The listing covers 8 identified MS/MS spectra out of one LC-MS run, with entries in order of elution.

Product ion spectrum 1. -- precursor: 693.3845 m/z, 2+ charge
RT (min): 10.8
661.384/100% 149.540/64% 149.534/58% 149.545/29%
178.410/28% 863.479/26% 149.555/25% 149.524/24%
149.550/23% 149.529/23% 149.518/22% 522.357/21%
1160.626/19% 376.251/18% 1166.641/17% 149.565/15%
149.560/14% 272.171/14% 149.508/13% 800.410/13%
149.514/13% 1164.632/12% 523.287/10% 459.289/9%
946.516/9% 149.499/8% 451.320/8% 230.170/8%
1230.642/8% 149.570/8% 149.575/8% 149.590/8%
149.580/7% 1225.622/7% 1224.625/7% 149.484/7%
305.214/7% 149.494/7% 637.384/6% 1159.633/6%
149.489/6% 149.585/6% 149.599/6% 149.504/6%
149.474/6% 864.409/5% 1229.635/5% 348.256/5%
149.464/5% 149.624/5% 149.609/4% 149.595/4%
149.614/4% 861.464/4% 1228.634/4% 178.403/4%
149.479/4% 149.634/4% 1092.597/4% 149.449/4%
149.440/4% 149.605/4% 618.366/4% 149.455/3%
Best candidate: (+304.21)-AM(+15.99)PEDAK(+304.21), good
Calculated mass: 1384.7517 Da | Error: +1.9 ppm | Intensity explained: 28% | From protein: PHD finger protein 20-like protein 1 (PHF20L1, A8MW92) | Organism: Homo sapiens | Residues whose order the peaks leave open: P3-E4
Matched peaks: 451.320: y1, 522.357: y2, 637.384: y3, 863.479: y5, 376.251: b1, 523.287: b2, 864.409: b5, 946.516: y6-CH4SO, 459.289: b2-CH4SO, 800.410: b5-CH4SO, 348.256: a1, 661.384: prec-CH4SO^2, 305.214: whole tag

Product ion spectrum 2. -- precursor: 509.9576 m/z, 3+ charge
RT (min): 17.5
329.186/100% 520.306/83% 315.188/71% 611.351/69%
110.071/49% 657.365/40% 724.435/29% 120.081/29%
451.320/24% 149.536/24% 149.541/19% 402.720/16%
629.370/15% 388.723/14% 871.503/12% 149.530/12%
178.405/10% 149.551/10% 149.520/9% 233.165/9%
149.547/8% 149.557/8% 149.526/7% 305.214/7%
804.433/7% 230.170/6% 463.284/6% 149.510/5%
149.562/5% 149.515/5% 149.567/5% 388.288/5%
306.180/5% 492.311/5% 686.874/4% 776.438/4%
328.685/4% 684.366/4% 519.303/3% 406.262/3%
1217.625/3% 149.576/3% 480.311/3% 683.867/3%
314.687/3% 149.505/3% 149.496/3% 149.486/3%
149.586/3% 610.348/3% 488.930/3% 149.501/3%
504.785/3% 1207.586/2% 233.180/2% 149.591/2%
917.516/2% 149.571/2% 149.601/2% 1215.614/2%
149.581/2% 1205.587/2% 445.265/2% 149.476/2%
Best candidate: (+304.21)-TGGHFIC(+57.02)K(+304.21), firm
Calculated mass: 1526.8525 Da | Error: -1.0 ppm | Intensity explained: 63% | From protein: Cap-specific mRNA (nucleoside-2'-O-)-methyltransferase 1 (CMTR1, Q8N1G2) | Organism: Homo sapiens | Residues whose order the peaks leave open: none
Matched peaks: 451.320: y1, 611.351: y2, 306.180: y2^2, 724.435: y3, 871.503: y4, 504.785: y5^2, 406.262: b1, 463.284: b2, 520.306: b3, 657.365: b4, 329.186: b4^2, 804.433: b5, 402.720: b5^2, 917.516: b6, 492.311: a3, 629.370: a4, 776.438: a5, 110.071: Imm-H, 120.081: Imm-F, 305.214: whole tag

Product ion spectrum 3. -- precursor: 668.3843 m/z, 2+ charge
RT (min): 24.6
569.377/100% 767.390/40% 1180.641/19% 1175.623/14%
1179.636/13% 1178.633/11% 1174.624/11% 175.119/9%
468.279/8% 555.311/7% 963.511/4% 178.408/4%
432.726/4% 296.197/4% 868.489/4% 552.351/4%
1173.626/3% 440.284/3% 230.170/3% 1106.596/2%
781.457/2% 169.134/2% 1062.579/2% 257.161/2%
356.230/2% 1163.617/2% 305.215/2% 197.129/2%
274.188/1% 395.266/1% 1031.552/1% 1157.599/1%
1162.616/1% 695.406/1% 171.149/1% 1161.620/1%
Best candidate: (+304.21)-YSPDPVVVR, firm
Calculated mass: 1334.7519 Da | Error: +1.6 ppm | Intensity explained: 68% | From protein: Cysteine-rich hydrophobic domain-containing protein 2 (CHIC2, Q9UKJ5) | Organism: Homo sapiens | Residues whose order the peaks leave open: P3-D4, P5-V6
Matched peaks: 175.119: y1, 274.188: y2, 569.377: y5, 781.457: y7, 868.489: y8, 468.279: b1, 555.311: b2, 767.390: b4, 963.511: b6, 1062.579: b7, 257.161: y2-NH3, 356.230: y3-NH3, 552.351: y5-NH3, 440.284: a1, 169.134: int. PV-CO, 197.129: int. PV, 296.197: int. PVV, 395.266: int. PVVV, 305.215: whole tag

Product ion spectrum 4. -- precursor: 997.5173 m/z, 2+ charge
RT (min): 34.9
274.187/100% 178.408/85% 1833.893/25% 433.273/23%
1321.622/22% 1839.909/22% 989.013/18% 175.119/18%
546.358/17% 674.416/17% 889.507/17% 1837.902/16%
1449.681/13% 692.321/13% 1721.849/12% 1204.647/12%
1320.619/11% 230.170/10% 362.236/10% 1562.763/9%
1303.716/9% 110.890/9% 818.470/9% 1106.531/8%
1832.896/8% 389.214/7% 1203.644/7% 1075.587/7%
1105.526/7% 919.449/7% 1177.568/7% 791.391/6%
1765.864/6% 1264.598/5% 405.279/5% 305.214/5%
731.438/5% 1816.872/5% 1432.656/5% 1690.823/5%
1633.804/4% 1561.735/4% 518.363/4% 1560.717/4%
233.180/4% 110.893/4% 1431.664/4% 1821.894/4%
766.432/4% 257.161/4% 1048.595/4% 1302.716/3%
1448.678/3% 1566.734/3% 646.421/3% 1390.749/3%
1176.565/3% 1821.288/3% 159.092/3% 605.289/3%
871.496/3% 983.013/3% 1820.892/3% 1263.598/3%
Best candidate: (+304.21)-GALQGSAWQVSSEDVR, firm
Calculated mass: 1993.0190 Da | Error: +0.5 ppm | Intensity explained: 52% | From protein: Ribosomal biogenesis protein LAS1L (LAS1L, Q9Y4W2) | Organism: Homo sapiens | Residues whose order the peaks leave open: S12-E13
Matched peaks: 175.119: y1, 274.187: y2, 389.214: y3, 605.289: y5, 692.321: y6, 791.391: y7, 919.449: y8, 1105.526: y9, 1176.565: y10, 1263.598: y11, 1320.619: y12, 1448.678: y13, 362.236: b1, 433.273: b2, 546.358: b3, 674.416: b4, 731.438: b5, 818.470: b6, 889.507: b7, 1075.587: b8, 1203.644: b9, 1302.716: b10, 257.161: y2-NH3, 1431.664: y13-NH3, 871.496: b7-H2O, 405.279: a2, 518.363: a3, 646.421: a4, 989.013: prec-NH3^2, 159.092: Imm-W, 305.214: whole tag, 1106.531: y9 iso1, 1432.656: y13-NH3 iso1

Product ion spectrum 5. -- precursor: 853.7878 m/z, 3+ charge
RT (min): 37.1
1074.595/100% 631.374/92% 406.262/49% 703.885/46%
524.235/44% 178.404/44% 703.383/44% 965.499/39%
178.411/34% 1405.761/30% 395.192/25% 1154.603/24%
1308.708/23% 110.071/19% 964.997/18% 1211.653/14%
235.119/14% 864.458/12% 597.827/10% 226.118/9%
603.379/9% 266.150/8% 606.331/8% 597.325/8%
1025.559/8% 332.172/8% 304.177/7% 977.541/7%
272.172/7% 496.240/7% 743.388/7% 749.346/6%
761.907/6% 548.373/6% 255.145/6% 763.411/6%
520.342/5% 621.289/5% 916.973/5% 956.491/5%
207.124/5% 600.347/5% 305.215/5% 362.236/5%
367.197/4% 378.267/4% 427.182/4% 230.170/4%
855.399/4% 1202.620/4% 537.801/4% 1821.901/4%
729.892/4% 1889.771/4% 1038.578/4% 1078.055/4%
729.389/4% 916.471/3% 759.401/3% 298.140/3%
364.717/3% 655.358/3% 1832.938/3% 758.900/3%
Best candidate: (+304.21)-TPQPPAEEPPHPLTYSQLPR, firm
Calculated mass: 2558.3454 Da | Error: -1.5 ppm | Intensity explained: 82% | From protein: Caskin-2 (CASKIN2, Q8WXE0) | Organism: Homo sapiens | Residues whose order the peaks leave open: P2-Q3, P5-E7, S16-L18, P19-R20
Matched peaks: 272.172: y2, 600.347: y5, 763.411: y6, 864.458: y7, 977.541: y8, 1074.595: y9, 537.801: y9^2, 1211.653: y10, 606.331: y10^2, 1308.708: y11, 1405.761: y12, 703.383: y12^2, 916.471: y16^2, 964.997: y17^2, 406.262: b1, 631.374: b3, 1025.559: b7, 1154.603: b8, 743.388: b11^2, 255.145: y2-NH3, 597.325: y10-H2O^2, 758.900: y13-H2O^2, 956.491: y17-NH3^2, 378.267: a1, 603.379: a3, 207.124: int. PH-CO, 226.118: int. PQ, 235.119: int. PH, 266.150: int. PPA, 298.140: int. PAE, 332.172: int. PPH, 395.192: int. PPAE, 427.182: int. PAEE, 524.235: int. PPAEE, 621.289: int. PPAEEP, 110.071: Imm-H, 305.215: whole tag, 597.827: y10-H2O^2 iso1, 703.885: y12^2 iso1, 759.401: y13-H2O^2 iso1, 916.973: y16^2 iso1, 965.499: y17^2 iso1

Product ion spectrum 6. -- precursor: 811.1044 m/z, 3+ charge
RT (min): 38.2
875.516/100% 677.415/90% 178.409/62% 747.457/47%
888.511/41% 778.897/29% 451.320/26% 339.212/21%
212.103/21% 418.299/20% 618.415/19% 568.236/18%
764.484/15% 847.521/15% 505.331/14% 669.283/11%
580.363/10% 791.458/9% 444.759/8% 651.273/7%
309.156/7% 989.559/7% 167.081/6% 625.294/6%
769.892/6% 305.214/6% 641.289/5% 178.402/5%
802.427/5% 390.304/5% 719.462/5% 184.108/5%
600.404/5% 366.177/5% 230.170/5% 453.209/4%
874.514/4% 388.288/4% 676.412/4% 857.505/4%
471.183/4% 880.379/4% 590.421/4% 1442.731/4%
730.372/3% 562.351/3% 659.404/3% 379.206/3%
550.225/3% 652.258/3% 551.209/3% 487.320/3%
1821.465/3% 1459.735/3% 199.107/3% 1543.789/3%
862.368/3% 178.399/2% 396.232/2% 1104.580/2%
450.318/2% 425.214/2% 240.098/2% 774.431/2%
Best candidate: (+304.21)-ISLEQPPNGSDTPNPEK(+304.21), firm
Calculated mass: 2430.2888 Da | Error: +1.1 ppm | Intensity explained: 77% | From protein: Probable ATP-dependent RNA helicase DDX20 (DDX20, Q9UHI6) | Organism: Homo sapiens | Residues whose order the peaks leave open: P7-S10
Matched peaks: 451.320: y1, 580.363: y2, 677.415: y3, 339.212: y3^2, 791.458: y4, 396.232: y4^2, 888.511: y5, 444.759: y5^2, 989.559: y6, 1104.580: y7, 1459.735: y11, 730.372: y11^2, 778.897: y12^2, 418.299: b1, 505.331: b2, 618.415: b3, 747.457: b4, 875.516: b5, 1543.789: b12, 562.351: y2-H2O, 659.404: y3-H2O, 774.431: y4-NH3, 769.892: y12-H2O^2, 487.320: b2-H2O, 600.404: b3-H2O, 857.505: b5-H2O, 390.304: a1, 590.421: a3, 719.462: a4, 847.521: a5, 184.108: int. PN-CO, 199.107: int. TP, 212.103: int. PN, 309.156: int. PPN, 366.177: int. PPNG, 453.209: int. PPNGS, 471.183: int. PNGSD, 568.236: int. PPNGSD, 305.214: whole tag

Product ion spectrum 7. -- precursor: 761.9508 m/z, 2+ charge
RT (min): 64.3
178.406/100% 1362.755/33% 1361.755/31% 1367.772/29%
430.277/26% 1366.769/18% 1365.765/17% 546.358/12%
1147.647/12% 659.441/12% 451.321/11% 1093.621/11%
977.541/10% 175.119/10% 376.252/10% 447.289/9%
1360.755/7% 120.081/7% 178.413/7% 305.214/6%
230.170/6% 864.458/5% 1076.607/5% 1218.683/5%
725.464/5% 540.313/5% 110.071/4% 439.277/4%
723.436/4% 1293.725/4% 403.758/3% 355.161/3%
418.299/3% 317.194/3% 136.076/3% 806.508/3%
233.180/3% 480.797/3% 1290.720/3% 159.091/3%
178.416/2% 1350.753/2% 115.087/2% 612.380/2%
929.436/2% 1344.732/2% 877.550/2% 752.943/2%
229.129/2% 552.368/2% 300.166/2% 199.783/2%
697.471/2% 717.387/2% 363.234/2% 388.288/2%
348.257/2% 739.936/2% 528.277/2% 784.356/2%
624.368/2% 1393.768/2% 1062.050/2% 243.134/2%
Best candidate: (+304.21)-AAVLFATDIAAR, firm
Calculated mass: 1521.8840 Da | Error: +2.0 ppm | Intensity explained: 31% | From protein: Probable ATP-dependent RNA helicase DDX10 (DDX10, Q13206) | Organism: Homo sapiens | Residues whose order the peaks leave open: T7-D8
Matched peaks: 175.119: y1, 317.194: y3, 430.277: y4, 717.387: y7, 864.458: y8, 977.541: y9, 1076.607: y10, 1147.647: y11, 376.252: b1, 447.289: b2, 546.358: b3, 659.441: b4, 806.508: b5, 877.550: b6, 1093.621: b8, 229.129: y2-NH3, 300.166: y3-NH3, 528.277: y5-NH3, 348.257: a1, 752.943: prec-H2O^2, 120.081: Imm-F, 305.214: whole tag

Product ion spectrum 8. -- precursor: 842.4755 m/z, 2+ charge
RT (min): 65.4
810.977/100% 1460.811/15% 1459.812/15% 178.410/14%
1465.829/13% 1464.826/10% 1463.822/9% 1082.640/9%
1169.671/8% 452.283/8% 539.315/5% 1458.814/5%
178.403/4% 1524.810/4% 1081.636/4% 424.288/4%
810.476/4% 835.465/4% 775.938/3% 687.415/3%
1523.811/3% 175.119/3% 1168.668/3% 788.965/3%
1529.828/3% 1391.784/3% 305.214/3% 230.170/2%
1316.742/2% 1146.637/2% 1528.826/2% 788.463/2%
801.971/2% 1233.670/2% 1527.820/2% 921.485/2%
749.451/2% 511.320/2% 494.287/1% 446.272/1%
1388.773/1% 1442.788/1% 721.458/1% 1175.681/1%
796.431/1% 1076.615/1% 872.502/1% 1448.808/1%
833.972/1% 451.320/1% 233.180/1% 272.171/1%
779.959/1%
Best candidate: (+304.21)-FSPLM(+15.99)TAAVLGTR, good
Calculated mass: 1682.9350 Da | Error: +0.8 ppm | Intensity explained: 15% | From protein: Pyridoxal-dependent decarboxylase domain-containing protein 1 (PDXDC1, Q6P996) | Organism: Homo sapiens | Residues whose order the peaks leave open: P3-L4, A7-V9, L10-T12
Matched peaks: 175.119: y1, 446.272: y4, 687.415: y7, 788.463: y8, 452.283: b1, 539.315: b2, 749.451: b4, 1081.636: y11-CH4SO, 1168.668: y12-CH4SO, 424.288: a1, 511.320: a2, 721.458: a4, 810.476: prec-CH4SO^2, 305.214: whole tag

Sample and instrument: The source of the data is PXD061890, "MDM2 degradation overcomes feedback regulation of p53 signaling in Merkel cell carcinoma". The biological material was derived from Homo sapiens. Enzymatic digestion was performed using trypsin. Note that the data were acquired on Orbitrap Fusion Lumos with HCD fragmentation.